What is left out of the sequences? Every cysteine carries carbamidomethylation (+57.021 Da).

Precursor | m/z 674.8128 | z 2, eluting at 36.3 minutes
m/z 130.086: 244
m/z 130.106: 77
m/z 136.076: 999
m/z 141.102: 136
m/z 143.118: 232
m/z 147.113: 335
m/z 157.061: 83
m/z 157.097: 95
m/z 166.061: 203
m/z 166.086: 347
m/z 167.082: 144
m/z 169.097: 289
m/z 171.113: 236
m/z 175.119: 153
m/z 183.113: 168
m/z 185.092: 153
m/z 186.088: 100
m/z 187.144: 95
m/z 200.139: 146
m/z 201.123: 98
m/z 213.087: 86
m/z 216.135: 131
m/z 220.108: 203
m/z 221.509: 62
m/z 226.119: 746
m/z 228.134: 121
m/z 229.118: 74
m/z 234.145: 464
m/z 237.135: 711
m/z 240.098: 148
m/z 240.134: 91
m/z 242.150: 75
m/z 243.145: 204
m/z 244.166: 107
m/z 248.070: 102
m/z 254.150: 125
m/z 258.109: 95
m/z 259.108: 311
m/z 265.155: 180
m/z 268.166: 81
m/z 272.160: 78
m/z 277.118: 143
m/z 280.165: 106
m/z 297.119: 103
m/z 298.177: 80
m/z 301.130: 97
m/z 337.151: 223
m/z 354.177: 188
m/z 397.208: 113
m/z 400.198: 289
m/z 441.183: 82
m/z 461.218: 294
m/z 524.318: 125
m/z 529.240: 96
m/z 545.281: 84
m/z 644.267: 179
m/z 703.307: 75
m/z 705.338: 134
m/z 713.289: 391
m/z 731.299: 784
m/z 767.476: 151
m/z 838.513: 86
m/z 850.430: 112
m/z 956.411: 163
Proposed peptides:
1) VHYEDSPQQVF [very strong, 99%]
Modified residues: none
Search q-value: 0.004
Species: Equus caballus
Peptide ends: one end was not made by the enzyme
Order taken from the database: V1-H2, P7-Q8
Annotated peaks: immonium Y = 136.076 | y1 = 166.086 | b2 = 237.135 | y2 = 265.155 | int(PQQ) = 354.177 | b3 = 400.198 | b4 = 529.240 | b5 = 644.267 | a6 = 703.307 | b6-18 = 713.289 | b6 = 731.299 | b8 = 956.411

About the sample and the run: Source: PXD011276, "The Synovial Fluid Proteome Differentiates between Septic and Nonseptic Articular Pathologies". Source species: Equus caballus. enzyme=trypsin. The mass spectrometer used for acquisition was Q Exactive.